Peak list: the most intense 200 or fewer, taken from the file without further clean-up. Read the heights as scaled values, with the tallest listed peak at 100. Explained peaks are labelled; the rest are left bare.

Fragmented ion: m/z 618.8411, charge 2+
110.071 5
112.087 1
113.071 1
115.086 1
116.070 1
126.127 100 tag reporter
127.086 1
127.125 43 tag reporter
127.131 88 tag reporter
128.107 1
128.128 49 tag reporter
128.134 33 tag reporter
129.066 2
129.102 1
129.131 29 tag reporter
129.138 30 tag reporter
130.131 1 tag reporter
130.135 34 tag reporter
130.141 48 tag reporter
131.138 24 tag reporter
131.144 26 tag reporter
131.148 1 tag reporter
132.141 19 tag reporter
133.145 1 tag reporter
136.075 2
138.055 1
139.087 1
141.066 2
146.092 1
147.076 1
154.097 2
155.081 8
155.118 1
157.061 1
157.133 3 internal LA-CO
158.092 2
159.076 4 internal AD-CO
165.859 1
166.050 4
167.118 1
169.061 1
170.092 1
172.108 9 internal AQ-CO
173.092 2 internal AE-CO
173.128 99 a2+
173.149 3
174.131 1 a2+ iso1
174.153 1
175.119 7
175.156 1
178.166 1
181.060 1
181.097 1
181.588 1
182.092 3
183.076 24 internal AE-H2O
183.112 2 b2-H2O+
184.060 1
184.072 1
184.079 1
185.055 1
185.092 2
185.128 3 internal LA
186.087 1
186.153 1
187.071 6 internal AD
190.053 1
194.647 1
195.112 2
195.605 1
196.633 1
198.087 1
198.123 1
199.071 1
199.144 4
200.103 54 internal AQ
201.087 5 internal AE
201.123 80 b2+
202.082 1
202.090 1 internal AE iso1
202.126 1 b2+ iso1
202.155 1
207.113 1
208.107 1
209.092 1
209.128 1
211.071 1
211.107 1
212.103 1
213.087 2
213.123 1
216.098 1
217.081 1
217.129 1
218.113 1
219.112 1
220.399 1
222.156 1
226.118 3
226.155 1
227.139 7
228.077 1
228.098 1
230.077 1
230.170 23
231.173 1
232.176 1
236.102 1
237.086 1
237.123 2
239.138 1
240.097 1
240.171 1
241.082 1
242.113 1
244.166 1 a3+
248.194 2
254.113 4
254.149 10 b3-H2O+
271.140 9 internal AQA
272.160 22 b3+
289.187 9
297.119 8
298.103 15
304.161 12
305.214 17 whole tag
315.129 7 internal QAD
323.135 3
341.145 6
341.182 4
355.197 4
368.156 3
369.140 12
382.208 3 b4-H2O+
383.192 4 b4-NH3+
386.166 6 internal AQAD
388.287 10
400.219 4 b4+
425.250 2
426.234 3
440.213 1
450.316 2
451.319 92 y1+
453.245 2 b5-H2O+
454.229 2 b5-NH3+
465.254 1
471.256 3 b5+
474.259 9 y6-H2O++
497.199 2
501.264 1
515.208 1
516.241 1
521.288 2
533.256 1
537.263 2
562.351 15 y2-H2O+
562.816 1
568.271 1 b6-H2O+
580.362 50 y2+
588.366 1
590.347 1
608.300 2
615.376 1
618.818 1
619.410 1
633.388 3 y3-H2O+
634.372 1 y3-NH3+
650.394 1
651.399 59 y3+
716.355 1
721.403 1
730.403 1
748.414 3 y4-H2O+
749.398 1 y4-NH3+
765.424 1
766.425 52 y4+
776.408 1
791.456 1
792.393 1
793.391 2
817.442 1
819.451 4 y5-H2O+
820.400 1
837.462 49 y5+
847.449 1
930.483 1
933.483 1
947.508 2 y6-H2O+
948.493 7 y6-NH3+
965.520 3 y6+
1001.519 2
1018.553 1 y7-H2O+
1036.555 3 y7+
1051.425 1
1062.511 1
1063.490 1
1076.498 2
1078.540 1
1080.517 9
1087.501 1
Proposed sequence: SLAQADAEK[TMTpro]
Estimated confidence: 99%
Molecular formula: C46[13C]7H90N12[15N]2O19
Matched intensity: 82%
Cleavages seen: 7 of 8
Protein: Plectin (Plec, Q9QXS1)
Location: 1801-1809
Observed mass: 1235.668 Da

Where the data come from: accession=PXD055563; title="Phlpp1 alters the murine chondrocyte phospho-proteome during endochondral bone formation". Biological source: Mus musculus. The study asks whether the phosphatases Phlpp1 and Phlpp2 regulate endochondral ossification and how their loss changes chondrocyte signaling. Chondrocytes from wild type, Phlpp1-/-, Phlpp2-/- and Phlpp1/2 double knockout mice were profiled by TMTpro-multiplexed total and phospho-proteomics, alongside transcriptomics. Sample details: material: chondrocytes; extract: total protein (unenriched); fraction: 09. Digestion of the proteins employed trypsin. Instrument for these spectra: Orbitrap Fusion Lumos.